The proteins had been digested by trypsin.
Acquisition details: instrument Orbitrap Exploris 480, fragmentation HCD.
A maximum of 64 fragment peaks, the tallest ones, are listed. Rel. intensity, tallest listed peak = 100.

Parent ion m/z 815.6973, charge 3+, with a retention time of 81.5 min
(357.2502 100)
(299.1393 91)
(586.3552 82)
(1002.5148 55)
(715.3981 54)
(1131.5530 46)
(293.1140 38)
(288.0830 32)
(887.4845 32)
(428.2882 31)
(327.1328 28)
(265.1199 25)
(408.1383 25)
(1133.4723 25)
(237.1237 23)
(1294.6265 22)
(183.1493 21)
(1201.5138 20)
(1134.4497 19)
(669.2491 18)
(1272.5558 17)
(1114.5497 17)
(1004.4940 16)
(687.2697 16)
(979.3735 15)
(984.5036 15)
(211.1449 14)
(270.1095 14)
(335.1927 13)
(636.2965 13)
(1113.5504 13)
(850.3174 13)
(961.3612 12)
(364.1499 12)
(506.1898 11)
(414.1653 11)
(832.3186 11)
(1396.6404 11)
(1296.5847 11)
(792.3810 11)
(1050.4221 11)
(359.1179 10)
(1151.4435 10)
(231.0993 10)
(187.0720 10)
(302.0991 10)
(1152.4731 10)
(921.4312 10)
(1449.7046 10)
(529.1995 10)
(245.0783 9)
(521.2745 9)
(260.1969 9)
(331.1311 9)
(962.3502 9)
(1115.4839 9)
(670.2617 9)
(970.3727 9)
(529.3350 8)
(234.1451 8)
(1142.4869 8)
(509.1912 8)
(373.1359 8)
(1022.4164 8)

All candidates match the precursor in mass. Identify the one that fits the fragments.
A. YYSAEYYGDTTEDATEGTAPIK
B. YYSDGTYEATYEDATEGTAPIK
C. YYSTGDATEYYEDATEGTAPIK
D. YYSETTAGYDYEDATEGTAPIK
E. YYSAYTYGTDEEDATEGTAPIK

B

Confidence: 0.90
Fragment annotation: 183.1493 is int. PI-CO, 187.0720 is int. DA, 211.1449 is int. PI, 231.0993 is int. TE, 237.1237 is int. TY-CO, 245.0783 is int. ED, 260.1969 is y2, 265.1199 is int. TY, 293.1140 is int. YE, 299.1393 is a2, 327.1328 is b2, 357.2502 is y3, 364.1499 is int. YEA, 408.1383 is int. YED, 414.1653 is b3, 428.2882 is y4, 509.1912 is int. TYED, 529.1995 is b4, 529.3350 is y5, 586.3552 is y6, 669.2491 is b6-H2O, 687.2697 is b6, 715.3981 is y7, 832.3186 is b7-H2O, 850.3174 is b7, 887.4845 is y9, 921.4312 is y17-H2O++, 961.3612 is b8-H2O, 979.3735 is b8, 984.5036 is y10-H2O, 1002.5148 is y10, 1022.4164 is a9, 1050.4221 is b9, 1113.5504 is y11-H2O, 1114.5497 is y11-H2O M+1, 1131.5530 is y11, 1151.4435 is b10, 1294.6265 is y12